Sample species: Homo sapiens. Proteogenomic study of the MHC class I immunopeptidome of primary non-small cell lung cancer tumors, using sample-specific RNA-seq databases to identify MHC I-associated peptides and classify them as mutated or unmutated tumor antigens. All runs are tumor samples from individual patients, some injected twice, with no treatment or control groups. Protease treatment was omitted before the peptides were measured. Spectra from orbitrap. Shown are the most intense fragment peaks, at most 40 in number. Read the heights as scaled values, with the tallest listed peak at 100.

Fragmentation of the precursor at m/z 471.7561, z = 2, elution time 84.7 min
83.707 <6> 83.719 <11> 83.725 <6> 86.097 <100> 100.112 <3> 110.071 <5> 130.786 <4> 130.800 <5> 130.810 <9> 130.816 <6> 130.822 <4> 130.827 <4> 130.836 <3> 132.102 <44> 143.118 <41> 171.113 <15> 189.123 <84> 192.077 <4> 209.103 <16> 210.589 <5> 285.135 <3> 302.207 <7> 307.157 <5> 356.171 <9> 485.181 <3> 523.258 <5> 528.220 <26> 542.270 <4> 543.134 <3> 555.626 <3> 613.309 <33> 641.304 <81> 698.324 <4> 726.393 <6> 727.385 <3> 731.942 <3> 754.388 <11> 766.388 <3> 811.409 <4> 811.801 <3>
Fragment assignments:
86.097	immonium L/I
110.071	immonium H
132.102	y1+
171.113	y2-H2O+
189.123	y2+
209.103	b2+
285.135	HF internal
302.207	y3+
356.171	b3+
528.220	b5+
613.309	a6+
641.304	b6+
726.393	a7+
754.388	b7+
811.409	b8+
Candidate peptides:
#1 AHFDGILGL	0.99
Mods: none
Theoretical neutral mass: 941.4971 Da
Mass error: +0.6 ppm
Matched intensity: 75%
Backbone bonds with an ion: 6 of 8
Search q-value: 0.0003
Taxon: Homo sapiens
Order taken from the database: A1-H2, D4-G5